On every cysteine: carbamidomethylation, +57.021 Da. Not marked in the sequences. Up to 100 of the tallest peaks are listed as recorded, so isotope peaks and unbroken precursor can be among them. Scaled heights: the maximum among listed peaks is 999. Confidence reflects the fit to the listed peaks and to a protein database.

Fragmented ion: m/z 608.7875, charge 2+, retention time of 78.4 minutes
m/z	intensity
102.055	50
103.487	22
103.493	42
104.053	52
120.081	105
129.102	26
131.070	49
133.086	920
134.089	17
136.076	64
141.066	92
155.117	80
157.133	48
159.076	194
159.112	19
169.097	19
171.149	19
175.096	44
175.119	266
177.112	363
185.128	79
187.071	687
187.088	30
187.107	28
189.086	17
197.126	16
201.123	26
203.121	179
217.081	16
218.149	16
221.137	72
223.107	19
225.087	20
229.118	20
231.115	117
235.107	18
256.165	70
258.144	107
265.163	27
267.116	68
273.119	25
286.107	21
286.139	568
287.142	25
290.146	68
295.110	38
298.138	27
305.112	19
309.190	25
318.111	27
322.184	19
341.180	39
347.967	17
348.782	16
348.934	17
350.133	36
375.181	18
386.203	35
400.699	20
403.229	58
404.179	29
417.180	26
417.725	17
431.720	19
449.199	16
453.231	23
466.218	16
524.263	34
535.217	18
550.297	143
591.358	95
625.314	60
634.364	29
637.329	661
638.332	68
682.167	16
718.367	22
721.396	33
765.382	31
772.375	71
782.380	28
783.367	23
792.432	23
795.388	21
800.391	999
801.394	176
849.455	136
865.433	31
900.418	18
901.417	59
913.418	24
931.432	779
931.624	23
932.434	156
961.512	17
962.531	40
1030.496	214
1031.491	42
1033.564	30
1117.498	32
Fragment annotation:
102.055 → imm(E)
104.053 → imm(M)
120.081 → imm(F)
136.076 → imm(Y)
159.076 → a2
175.119 → y1
187.071 → b2
201.123 → EV-28 internal
203.121 → VM-28 internal
229.118 → EV internal
231.115 → VM internal
235.107 → SF internal
258.144 → a3
267.116 → MY-28 internal
273.119 → y2-17
286.139 → b3
287.142 → b3 M+1
290.146 → y2
295.110 → MY internal
386.203 → y3-17
400.699 → y6^2
403.229 → y3
417.180 → b4
466.218 → y7^2
550.297 → y4
637.329 → y5
638.332 → y5 M+1
782.380 → y6-18
783.367 → y6-17
800.391 → y6
801.394 → y6 M+1
913.418 → y7-18
931.432 → y7
932.434 → y7 M+1
1030.496 → y8
1031.491 → y8 M+1
Leading candidate: GEVMYSFLDR
Assignment confidence: almost certain
Elemental formula: C54H81N13O17S; Calculated monoisotopic mass: 1215.5594 Da; Precursor error: +0.9 ppm; Bond coverage: 8 of 9; Source protein: Large ribosomal subunit protein uL5c (AXG93_3256s1100, A0A176VLP2); Precursor neutral mass: 1215.560 Da; Order not fixed by the main ion series: G1-E2

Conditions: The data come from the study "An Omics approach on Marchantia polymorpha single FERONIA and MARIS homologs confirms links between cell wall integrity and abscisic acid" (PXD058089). Origin (species): Marchantia polymorpha. Sample conditions: run type: fraction series; material: thallus with rhizoids; pooled conditions: Tak-1, Tak-2, Mpfer-1, Mpmri-1; extract: strong cation exchange fractionation; fraction: SCX fraction 8. The digesting enzyme was trypsin. Instrument = Q Exactive Plus; fragmentation = HCD.